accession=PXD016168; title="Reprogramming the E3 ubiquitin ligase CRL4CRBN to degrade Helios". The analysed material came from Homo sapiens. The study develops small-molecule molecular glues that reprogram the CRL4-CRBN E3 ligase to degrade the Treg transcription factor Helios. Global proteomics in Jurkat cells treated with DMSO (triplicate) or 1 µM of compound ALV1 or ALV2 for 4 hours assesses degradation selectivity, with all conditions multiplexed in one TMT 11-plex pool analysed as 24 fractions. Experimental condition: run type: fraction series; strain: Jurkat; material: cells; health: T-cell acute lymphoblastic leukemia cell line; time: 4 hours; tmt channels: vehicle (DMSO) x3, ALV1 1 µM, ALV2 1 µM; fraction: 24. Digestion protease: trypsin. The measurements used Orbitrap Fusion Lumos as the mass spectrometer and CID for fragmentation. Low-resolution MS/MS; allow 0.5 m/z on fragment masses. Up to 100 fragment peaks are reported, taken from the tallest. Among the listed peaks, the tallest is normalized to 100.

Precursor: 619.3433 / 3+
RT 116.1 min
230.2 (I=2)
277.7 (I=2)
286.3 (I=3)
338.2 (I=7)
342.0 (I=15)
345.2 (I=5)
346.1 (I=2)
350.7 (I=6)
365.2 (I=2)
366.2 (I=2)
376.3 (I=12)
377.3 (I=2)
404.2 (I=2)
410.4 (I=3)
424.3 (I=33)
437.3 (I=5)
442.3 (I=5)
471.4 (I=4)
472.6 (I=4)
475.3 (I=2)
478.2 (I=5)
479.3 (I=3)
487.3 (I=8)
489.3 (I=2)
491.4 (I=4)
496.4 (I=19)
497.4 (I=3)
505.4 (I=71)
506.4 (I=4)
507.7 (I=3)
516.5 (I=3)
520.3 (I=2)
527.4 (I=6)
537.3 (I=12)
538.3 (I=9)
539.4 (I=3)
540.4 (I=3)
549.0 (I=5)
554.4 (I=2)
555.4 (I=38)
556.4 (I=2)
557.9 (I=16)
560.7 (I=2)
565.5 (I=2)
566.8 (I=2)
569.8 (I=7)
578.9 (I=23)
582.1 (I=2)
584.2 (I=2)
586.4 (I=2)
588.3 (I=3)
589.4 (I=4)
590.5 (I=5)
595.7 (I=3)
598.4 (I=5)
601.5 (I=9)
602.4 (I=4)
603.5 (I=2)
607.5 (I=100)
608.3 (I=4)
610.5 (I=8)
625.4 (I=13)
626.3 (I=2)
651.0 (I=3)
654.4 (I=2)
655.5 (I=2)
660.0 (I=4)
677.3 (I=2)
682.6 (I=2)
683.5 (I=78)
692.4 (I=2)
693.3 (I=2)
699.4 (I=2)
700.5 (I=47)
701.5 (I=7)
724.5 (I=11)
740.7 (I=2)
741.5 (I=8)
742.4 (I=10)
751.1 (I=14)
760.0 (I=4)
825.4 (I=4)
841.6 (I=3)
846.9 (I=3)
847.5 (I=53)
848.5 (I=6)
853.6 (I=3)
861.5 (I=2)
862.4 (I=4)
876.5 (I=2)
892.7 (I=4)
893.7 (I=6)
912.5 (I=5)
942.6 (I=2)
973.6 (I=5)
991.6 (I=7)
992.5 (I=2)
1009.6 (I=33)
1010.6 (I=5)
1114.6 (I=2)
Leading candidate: [+229.1629]-LQTQFPSTVSTVYR
Posterior probability: 0.99
Chemical formula: C81[13C]4H135N20[15N]O25
Calculated monoisotopic mass: 1855.0043 Da
Error: +2.1 ppm
Matched intensity: 59%
Backbone bonds with an ion: 10 of 13
Species: Homo sapiens
Precursor neutral mass: 1855.008 Da
Order not fixed by the main ion series: L1-Q2, T3-Q4, Y13-R14
Marked peaks: 338.2 (y2), 424.3 (b5^2), 437.3 (y3), 471.4 (b2), 496.4 (y9-H2O^2), 505.4 (y9^2), 520.3 (y4-H2O), 538.3 (y4), 539.4 (y4 13C), 555.4 (b3-NH3), 556.4 (b3-NH3 13C), 557.9 (b8-H2O^2), 578.9 (y10^2), 607.5 (b9-H2O^2), 625.4 (y5), 626.3 (y5 13C), 700.5 (b4), 724.5 (y6), 751.1 (b12-H2O^2), 825.4 (y7), 847.5 (b5), 848.5 (b5 13C), 912.5 (y8), 1009.6 (y9), 1010.6 (y9 13C), 1114.6 (b8-H2O)